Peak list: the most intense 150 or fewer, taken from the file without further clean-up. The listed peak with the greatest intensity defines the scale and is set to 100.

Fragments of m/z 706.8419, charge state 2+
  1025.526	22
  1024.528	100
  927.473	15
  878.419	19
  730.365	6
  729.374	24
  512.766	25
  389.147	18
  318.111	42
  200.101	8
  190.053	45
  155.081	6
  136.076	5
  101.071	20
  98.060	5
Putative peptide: (ac)-M(ox)QAPPTPQELDK (0.90)
Monoisotopic mass: 1411.6653 Da
Mass error: +2.8 ppm
Explained intensity: 89%
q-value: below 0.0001
Source protein: SAP domain-containing protein (CHLRE_11g467576v5, A0A2K3D7C1)
Protein positions: 1-12
Protein's organism: Chlamydomonas reinhardtii
Neutral mass: 1411.669 Da
Order taken from the database: P5-T6, P7-K12
Fragment annotation:
101.071,imm Q
190.053,b1
200.101,internal QA
318.111,b2
389.147,b3
512.766,y9^2
729.374,y6
927.473,y8
1024.528,y9
1025.526,y9 13C

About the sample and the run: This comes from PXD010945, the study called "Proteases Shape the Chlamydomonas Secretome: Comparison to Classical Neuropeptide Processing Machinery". Source species: Chlamydomonas reinhardtii. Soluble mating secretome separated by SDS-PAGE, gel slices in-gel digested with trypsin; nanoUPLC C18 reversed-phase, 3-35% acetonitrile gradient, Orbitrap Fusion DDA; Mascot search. Recorded for this sample: material: soluble secretome of mating gametes; extract: SDS-PAGE gel slice, tryptic digest. Digestion enzyme: trypsin. Acquisition was done on Orbitrap Fusion.